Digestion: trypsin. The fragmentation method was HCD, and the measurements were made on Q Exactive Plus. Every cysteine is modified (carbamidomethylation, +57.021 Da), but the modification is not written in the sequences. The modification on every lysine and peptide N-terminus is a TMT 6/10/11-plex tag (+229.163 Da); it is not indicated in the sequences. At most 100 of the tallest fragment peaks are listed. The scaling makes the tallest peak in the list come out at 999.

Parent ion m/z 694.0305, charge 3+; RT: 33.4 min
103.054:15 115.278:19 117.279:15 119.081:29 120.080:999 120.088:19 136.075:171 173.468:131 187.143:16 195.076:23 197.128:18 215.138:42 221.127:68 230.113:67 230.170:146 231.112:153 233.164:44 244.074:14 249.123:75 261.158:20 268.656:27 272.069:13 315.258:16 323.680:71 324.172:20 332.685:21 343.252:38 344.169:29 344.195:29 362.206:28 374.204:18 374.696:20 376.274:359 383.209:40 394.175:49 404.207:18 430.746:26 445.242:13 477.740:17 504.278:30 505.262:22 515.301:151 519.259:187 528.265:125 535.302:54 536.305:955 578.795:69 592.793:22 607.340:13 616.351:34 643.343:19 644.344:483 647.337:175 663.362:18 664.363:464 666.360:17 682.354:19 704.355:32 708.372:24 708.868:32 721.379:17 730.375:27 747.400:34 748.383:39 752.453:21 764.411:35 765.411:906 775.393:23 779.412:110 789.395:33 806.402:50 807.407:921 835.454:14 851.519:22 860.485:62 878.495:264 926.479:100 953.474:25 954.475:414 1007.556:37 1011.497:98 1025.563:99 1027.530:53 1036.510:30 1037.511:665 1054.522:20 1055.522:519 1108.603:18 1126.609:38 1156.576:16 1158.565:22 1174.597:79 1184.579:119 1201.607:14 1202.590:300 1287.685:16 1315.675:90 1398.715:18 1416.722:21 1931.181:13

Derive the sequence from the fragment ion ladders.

The precursor's neutral mass is 2079.070 Da, given m/z 694.0305 and charge 3+.

For the y series, read from the C-terminus and start from water plus a proton (19.018):
y1 376.274: +357.256 = K(+229.16)
y2 536.305: +160.031 = C(+57.02)
y3 664.363: +128.058 = Q
y4 765.411: +101.048 = T
y5 878.495: +113.084 = L/I
y6 1025.563: +147.068 = F
y7 1126.609: +101.046 = T
Beyond the last y ion, up to the whole peptide (MH+): 953.47 = an open gap

b series | from N-terminus | start H+ (1.007):
b1 343.252: +342.245 = L/I with the terminal +229.16
b3 515.301: +172.049 = a gap consistent with D + G
b4 644.344: +129.043 = E
b5 807.407: +163.063 = Y
b6 954.475: +147.068 = F
b7 1055.522: +101.047 = T
b8 1202.590: +147.068 = F
b9 1315.675: +113.085 = L/I
b10 1416.722: +101.047 = T
From the last b ion to the whole peptide (MH+, less water): 645.34 = an open gap

Together the steps give L(172.049 Da)EYFTFLTQCK, with each open stretch written as its mass. L = Leu or Ile.

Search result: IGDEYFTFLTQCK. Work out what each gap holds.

- GD: calculated 172.048, observed 172.049
Peptide mass: 2079.075 Da (calculated).

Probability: 0.99
Explained peaks:
120.080: immonium F
136.075: immonium Y
187.143: internal-LT-CO
197.128: internal-LT-H2O
215.138: internal-LT
221.127: internal-FT-CO
230.113: internal-TQ
230.170: intact tag
231.112: internal-FT-H2O
233.164: internal-FL-CO
249.123: internal-FT
261.158: internal-FL
268.656: y2^2
315.258: a1
324.172: y3-NH3^2
332.685: y3^2
343.252: b1
344.195: internal-TFL-H2O
362.206: internal-TFL
374.204: y4-H2O^2
374.696: y4-NH3^2
376.274: y1
383.209: y4^2
430.746: y5-H2O^2
504.278: y6-H2O^2
515.301: b3
536.305: y2
616.351: a4
644.344: b4
647.337: y3-NH3
664.363: y3
747.400: y4-H2O
748.383: y4-NH3
765.411: y4
779.412: a5
789.395: b5-H2O
807.407: b5
860.485: y5-H2O
878.495: y5
926.479: a6
954.475: b6
1007.556: y6-H2O
1025.563: y6
1027.530: a7
1037.511: b7-H2O
1055.522: b7
1108.603: y7-H2O
1126.609: y7
1174.597: a8
1184.579: b8-H2O
1202.590: b8
1287.685: a9
1315.675: b9
1398.715: b10-H2O
1416.722: b10